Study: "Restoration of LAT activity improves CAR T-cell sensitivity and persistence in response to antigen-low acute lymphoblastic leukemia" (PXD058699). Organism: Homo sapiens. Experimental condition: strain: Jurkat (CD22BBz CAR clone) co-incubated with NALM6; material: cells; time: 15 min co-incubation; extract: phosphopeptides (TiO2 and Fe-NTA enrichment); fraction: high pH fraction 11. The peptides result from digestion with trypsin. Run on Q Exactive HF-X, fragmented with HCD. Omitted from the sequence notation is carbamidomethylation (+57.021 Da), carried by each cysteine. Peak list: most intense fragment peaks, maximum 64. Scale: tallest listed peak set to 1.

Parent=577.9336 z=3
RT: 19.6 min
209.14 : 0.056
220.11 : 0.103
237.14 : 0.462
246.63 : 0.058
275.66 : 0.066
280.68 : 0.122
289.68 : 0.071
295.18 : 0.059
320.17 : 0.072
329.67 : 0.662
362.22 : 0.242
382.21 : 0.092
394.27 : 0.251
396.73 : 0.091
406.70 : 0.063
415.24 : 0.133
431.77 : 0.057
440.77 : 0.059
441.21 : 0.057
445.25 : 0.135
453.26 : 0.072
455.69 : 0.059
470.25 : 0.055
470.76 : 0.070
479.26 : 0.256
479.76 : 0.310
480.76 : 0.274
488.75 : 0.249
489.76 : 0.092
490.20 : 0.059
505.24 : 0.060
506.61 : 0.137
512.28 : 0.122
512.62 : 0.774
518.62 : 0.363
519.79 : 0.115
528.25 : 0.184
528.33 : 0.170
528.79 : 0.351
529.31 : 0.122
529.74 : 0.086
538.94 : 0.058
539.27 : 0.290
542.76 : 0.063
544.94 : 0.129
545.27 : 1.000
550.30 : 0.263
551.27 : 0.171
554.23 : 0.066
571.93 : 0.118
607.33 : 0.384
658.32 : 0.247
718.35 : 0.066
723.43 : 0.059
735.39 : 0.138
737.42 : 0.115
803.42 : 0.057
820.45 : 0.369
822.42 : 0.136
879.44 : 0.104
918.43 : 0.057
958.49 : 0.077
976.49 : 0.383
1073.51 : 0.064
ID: R[+6.0201]R[+6.0201]S[+79.9663]PS[+79.9663]PGSQGPAGSGR[+6.0201] [99%]
Mods: a heavy SILAC label on R1, a heavy SILAC label on R2, phosphorylation on S3, phosphorylation on S5 and a heavy SILAC label on R16; Calculated monoisotopic mass: 1730.7749 Da; Bond coverage: 9 of 15; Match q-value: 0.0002
Matched peaks: y4+ 382.21; y5+ 453.26; y6+ 550.30; y6++ 275.66; y7+ 607.33; y8+ 735.39; y9+ 822.42; y10+ 879.44; y11+ 976.49; y11++ 488.75; b3++ 246.63; b7++ 455.69; y8-NH3+ 718.35; y11-H2O+ 958.49; b3-H3PO4+ 394.27; b5-H3PO4+ 658.32; b5-H3PO4++ 329.67; b7-H3PO4++ 406.70; b8-H2O++ 490.20; b9-H2O++ 554.23; b10-H3PO4++ 542.76; precursor-H3PO4+++ 545.27; precursor-H2O+++ 571.93